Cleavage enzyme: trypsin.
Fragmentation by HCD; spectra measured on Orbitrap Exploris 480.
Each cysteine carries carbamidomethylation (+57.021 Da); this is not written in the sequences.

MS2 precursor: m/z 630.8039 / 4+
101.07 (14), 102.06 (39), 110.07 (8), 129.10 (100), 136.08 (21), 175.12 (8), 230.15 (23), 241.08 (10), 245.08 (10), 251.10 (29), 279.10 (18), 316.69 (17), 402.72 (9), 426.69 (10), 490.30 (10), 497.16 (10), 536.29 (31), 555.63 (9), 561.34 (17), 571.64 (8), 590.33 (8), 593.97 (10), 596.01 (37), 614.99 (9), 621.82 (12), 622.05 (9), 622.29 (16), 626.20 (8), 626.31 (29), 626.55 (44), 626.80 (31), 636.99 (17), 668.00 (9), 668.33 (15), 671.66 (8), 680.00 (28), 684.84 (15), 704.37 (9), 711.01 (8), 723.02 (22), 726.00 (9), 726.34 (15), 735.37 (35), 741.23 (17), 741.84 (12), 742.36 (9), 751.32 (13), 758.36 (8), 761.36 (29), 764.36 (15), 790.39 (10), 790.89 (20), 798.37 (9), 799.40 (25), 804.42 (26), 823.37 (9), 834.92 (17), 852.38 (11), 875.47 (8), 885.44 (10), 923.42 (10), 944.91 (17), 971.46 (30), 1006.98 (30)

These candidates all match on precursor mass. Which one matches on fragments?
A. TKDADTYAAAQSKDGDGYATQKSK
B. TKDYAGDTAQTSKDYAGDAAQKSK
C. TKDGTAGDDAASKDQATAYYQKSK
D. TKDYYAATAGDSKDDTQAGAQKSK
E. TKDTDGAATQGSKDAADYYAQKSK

Selected: B, TKDYAGDTAQTSKDYAGDAAQKSK. b and y ions matched in the spectrum: 4 for A, 24 for B, 4 for C, 8 for D and 5 for E.

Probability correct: 0.99
Peak identities: 101.07 -> imm Q, 129.10 -> y1-H2O, 136.08 -> imm Y, 230.15 -> b2, 251.10 -> int. DY-CO, 279.10 -> int. DY, 316.69 -> y6²⁺, 402.72 -> y8²⁺, 426.69 -> b8²⁺, 490.30 -> y4, 561.34 -> y5, 626.55 -> precursor-NH3⁴⁺, 626.80 -> precursor-NH3⁴⁺ iso1, 671.66 -> y20³⁺, 684.84 -> y13²⁺, 726.00 -> y21³⁺, 726.34 -> y21³⁺ iso1, 735.37 -> y14²⁺, 741.84 -> b14²⁺, 751.32 -> b7, 764.36 -> y22³⁺, 790.39 -> y15-H2O²⁺, 790.89 -> y15-NH3²⁺, 799.40 -> y15²⁺, 804.42 -> y8, 823.37 -> b15²⁺, 834.92 -> y16²⁺, 852.38 -> b8, 875.47 -> y9, 885.44 -> y17²⁺, 923.42 -> b9, 944.91 -> b18²⁺, 971.46 -> y19²⁺, 1006.98 -> y20²⁺